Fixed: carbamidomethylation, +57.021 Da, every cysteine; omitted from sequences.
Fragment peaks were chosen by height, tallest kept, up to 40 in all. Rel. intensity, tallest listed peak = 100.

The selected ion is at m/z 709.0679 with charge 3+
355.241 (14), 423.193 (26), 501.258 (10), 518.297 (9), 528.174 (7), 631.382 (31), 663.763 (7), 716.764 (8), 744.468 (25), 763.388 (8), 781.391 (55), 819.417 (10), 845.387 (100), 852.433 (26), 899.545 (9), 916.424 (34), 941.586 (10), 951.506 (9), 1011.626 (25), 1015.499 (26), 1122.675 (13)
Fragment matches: 845.387 = y(7), 423.193 = y(7)^2, 916.424 = y(8) +A, 1015.499 = y(9) +V, 518.297 = b(4), 631.382 = b(5) +I, 744.468 = b(6) +L, 1011.626 = b(9) +PVA, 781.391 = y(7)-CH4SO
Rank 1: YLIQILPVAVVAPM(+15.99)YFSGK
Confidence: strong
Close rivals: n/a
PTMs: oxidation on M14; Calculated mass: 2124.1693 Da; Precursor error: +5.9 ppm; Intensity explained: 72%; Bonds covered: 7 of 18; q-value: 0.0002; Measured neutral mass: 2124.182 Da

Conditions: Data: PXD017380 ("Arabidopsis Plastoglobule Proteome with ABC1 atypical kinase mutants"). Sample: Arabidopsis thaliana. The sample: strain: Col-0; time: 2.5 weeks growth; medium: soil, 16 hour photoperiod. The digesting enzyme was trypsin. The spectra were recorded on Q Exactive.